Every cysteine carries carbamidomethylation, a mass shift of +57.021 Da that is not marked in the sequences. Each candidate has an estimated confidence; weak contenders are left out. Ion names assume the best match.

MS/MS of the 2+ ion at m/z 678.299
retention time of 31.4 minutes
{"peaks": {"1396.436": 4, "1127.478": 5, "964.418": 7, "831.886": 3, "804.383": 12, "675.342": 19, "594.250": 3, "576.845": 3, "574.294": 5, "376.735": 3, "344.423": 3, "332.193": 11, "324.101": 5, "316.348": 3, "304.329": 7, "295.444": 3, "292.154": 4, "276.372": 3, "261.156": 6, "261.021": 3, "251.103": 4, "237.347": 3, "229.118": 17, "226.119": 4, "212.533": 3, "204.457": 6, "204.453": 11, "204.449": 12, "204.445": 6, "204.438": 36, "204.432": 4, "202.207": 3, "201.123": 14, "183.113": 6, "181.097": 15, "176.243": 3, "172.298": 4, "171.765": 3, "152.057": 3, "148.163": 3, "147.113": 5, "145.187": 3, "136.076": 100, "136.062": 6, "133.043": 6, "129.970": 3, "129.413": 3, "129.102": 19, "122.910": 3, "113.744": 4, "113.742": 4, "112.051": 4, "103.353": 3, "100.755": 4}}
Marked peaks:
mz,ion
147.113,y1
261.156,y2
332.193,y3
574.294,y5
675.342,y6
804.383,y7
964.418,y8
1127.478,y9
229.118,b2
129.102,y1-H2O
201.123,a2
324.101,YC internal
133.043,imm. C(cam)
136.076,imm. Y
Call: LDYCETQNANK, 99%
Mods: only the fixed ones | Theoretical neutral mass: 1354.5823 Da

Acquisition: enzyme=trypsin. The measurements were made on Q Exactive.